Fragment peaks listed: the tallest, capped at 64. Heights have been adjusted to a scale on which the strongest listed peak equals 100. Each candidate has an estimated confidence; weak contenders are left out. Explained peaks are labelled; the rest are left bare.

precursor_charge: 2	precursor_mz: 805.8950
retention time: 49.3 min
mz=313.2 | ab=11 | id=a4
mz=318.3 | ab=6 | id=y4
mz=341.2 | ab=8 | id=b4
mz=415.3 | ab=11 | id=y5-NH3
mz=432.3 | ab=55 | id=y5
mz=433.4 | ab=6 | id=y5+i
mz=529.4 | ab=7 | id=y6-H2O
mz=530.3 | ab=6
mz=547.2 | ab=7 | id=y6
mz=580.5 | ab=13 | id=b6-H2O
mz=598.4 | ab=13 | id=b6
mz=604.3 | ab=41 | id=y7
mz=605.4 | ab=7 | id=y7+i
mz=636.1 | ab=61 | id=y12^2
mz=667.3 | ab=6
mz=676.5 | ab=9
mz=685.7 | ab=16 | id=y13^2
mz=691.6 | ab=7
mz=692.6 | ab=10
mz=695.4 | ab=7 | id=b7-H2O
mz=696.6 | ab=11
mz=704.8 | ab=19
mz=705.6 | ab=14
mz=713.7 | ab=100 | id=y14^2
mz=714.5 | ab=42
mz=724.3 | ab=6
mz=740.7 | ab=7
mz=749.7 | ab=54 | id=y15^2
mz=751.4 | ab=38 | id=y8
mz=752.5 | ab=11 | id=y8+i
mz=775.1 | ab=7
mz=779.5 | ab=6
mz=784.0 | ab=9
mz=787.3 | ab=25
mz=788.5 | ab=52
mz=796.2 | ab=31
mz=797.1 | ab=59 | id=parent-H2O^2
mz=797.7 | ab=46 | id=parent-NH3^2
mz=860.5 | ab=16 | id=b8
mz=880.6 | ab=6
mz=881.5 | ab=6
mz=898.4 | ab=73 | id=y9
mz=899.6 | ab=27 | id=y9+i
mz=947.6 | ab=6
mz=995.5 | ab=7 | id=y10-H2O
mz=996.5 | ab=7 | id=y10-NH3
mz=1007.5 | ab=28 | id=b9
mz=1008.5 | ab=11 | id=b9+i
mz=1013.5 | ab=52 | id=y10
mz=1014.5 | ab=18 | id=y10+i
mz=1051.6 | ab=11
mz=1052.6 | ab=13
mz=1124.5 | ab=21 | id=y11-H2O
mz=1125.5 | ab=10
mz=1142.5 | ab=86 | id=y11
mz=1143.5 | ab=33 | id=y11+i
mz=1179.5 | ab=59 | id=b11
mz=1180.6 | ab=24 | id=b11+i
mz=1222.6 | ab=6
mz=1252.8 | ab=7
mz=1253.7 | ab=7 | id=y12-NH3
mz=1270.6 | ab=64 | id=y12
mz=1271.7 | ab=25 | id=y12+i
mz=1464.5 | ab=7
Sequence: IAGVKEDFFGDNGGGK
Match probability: 99%
Formula: C71H107N19O24 | Share of listed intensity explained: 77% | Backbone bonds with an ion: 12 of 15 | Source protein: Porin family protein (DW011_22290, A0A173TQS5) | Protein positions: 121-136 | Protein's organism: Bacteroides thetaiotaomicron | Order not fixed by the main ion series: G13-K16

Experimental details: Organism of origin: Bacteroides thetaiotaomicron. Recorded for this sample: strain: 3731. Digestion of the proteins employed trypsin. Fragmentation: CID; instrument: LTQ Orbitrap Classic. Expect fragment mass errors of up to 0.5 m/z.